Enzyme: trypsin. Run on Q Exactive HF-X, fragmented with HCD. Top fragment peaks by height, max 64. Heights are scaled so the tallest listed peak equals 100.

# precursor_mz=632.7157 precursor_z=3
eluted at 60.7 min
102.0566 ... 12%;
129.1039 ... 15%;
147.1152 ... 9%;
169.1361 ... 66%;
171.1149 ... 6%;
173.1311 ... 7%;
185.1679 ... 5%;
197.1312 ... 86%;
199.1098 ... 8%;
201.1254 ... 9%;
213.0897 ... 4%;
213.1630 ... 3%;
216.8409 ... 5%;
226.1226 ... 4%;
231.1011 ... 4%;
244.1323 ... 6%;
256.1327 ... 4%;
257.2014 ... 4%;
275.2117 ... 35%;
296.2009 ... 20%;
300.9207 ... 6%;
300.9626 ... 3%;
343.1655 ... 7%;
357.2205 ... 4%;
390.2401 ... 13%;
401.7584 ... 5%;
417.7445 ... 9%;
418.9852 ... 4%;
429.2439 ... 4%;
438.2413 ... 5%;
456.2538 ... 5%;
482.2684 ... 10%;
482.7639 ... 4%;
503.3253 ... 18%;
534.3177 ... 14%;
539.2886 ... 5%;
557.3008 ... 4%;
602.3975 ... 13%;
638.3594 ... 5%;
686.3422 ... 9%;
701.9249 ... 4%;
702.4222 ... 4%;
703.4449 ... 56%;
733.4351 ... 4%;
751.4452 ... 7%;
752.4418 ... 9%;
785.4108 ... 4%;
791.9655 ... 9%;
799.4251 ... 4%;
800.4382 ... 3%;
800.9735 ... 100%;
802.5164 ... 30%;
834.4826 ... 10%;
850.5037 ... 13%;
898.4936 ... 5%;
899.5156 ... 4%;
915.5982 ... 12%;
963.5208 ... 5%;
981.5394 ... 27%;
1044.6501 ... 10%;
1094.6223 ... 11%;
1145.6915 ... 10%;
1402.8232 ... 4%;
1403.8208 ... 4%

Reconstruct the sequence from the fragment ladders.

The precursor m/z of 632.7157 at charge 3+ translates to a neutral mass of 1895.125 Da.

y series read C-terminus first; origin at water plus a proton (19.018):
y1 147.1152: +128.0974 = K
y2 275.2117: +128.0965 = K
y3 390.2401: +115.0284 = D
y4 503.3253: +113.0852 = L/I
y5 602.3975: +99.0722 = V
y6 703.4449: +101.0474 = T
y7 802.5164: +99.0715 = V
y8 915.5982: +113.0818 = L/I
y9 1044.6501: +129.0519 = E
y10 1145.6915: +101.0414 = T
y ion 1402.8232: +257.1317 = possibly A + W, or E + K, or R + T
Between the last y ion and the whole peptide (MH+): 493.31 = a gap, left open

b-ion series, N-terminus onward, starting at 1.007 (a proton):
b2 197.1312: +196.1239 = possibly P + V
b3 296.2009: +99.0697 = V
b ion 638.3594: +342.1585 = a gap, left open
b ion 751.4452: +113.0858 = L/I
b ion 981.5394: +230.0942 = possibly E + T, or M + V
b ion 1094.6223: +113.0829 = L/I

The complement of y 1402.8232 lies 198.12 from b 296.2009: possibly P + T
The complement of y 1402.8232 lies 144.04 from b 638.3594: possibly G + S

Result: <196.1239>V<198.12><144.04>LTELVTVLDKK, incomplete where a mass is shown. Mass does not tell L from I, so L stands for either.

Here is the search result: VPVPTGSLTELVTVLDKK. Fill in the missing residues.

196.1239 Da is VP, whose residues add up to 196.121.
198.12 Da is PT, whose residues add up to 198.100.
144.04 Da is GS, whose residues add up to 144.053.
The whole peptide comes to 1895.098 Da, against 1895.125 measured.

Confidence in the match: 0.98
Fragment assignments: imm(E) at 102.06 | y1-H2O at 129.10 | y1 at 147.12 | a2 at 169.14 | internal PT-CO at 171.11 | internal SL-CO at 173.13 | internal LV-CO at 185.17 | b2 at 197.13 | internal PT at 199.11 | internal SL at 201.13 | internal TE-H2O at 213.09 | internal LV at 213.16 | internal TE at 231.10 | internal DK at 244.13 | internal PTG at 256.13 | y2-H2O at 257.20 | y2 at 275.21 | b3 at 296.20 | internal PTGS at 343.17 | internal LDK at 357.22 | y3 at 390.24 | y7^2+ at 401.76 | internal PTGSL at 456.25 | y4 at 503.33 | y15^3+ at 534.32 | internal PVPTGS at 539.29 | internal PTGSLT at 557.30 | y5 at 602.40 | b7 at 638.36 | y13^2+ at 701.92 | y13^2+ isotope at 702.42 | y6 at 703.44 | b8-H2O at 733.44 | b8 at 751.45 | y14^2+ at 752.44 | y15-H2O^2+ at 791.97 | y15^2+ at 800.97 | y7 at 802.52 | b9-H2O at 834.48 | y16^2+ at 850.50 | y8 at 915.60 | b10-H2O at 963.52 | b10 at 981.54 | y9 at 1044.65 | b11 at 1094.62 | y10 at 1145.69 | y13 at 1402.82 | y13 isotope at 1403.82